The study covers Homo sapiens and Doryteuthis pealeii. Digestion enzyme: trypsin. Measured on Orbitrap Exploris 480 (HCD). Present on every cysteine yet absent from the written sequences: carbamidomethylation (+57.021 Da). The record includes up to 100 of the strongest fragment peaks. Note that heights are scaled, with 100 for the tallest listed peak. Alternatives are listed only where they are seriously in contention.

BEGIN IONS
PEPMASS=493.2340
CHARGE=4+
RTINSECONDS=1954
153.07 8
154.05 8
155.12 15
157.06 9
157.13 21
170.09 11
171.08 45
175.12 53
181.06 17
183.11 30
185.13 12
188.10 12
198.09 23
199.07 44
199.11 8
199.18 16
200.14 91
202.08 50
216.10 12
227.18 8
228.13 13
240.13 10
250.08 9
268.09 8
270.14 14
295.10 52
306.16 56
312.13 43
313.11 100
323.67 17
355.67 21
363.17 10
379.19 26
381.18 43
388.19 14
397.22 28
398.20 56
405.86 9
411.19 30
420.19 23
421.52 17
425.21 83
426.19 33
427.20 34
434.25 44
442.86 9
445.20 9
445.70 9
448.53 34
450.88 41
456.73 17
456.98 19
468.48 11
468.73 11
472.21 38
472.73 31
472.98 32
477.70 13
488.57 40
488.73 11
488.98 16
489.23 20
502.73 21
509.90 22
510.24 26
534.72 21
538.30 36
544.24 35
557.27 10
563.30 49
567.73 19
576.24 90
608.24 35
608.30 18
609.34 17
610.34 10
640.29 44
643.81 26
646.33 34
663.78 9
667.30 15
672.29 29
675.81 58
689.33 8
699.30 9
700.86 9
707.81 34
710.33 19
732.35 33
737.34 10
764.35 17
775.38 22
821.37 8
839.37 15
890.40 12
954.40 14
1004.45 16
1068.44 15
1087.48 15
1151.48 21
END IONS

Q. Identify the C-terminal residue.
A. It is arginine (R).

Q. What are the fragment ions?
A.
- y1 +R, 175.12
- y2 +M, 306.16
- y3 +K, 434.25
- y4 +E, 563.30
- y5 +M(ox), 710.33
- y5++, 355.67
- y6 +E, 839.37
- y6++, 420.19
- y7 +D, 954.40
- y7++, 477.70
- y8 +N, 1068.44
- y8++, 534.72
- y9++ +M(ox), 608.24
- y10++ +K, 672.29
- y10+++, 448.53
- y11++ +A, 707.81
- y11+++, 472.21
- y12++ +L, 764.35
- y12+++, 509.90
- b2 +QS, 216.10
- y5-CH4SO, 646.33
- y5-CH4SO++, 323.67
- y6-CH4SO, 775.38
- y6-H2O, 821.37
- y6-CH4SO++, 388.19
- y6-H2O++, 411.19
- y7-CH4SO, 890.40
- y7-CH4SO++, 445.70
- y8-CH4SO, 1004.45
- y8-CH4SO++, 502.73
- y9-CH4SO, 1151.48
- y9-CH4SO++, 576.24
- y10-CH4SO++, 640.29
- y10-NH3++, 663.78
- y11-CH4SO++, 675.81
- y11-NH3++, 699.30
- y12-CH4SO++, 732.35
- b2-H2O, 198.09
- b2-NH3, 199.07
- b3-H2O, 312.13
- b3-NH3, 313.11
- b4-H2O, 425.21
- b4-NH3, 426.19
- b5-H2O, 538.30
- b10-H2O++, 557.27
- a2, 188.10
- precursor-H2O++++, 488.73
- precursor-NH3++++, 488.98
- internal LA-CO, 157.13
- internal LA, 185.13
- internal IL-CO, 199.18
- internal AK, 200.14
- internal SN, 202.08
- internal IL, 227.18
- internal NI, 228.13
- precursor-NH3++++ isotope, 489.23
- y12+++ isotope, 510.24

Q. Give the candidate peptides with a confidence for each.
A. QSNILAKM(ox)NDEM(ox)EKMR
ID confidence: 99%

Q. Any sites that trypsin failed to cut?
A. 2 (after K7 and K14).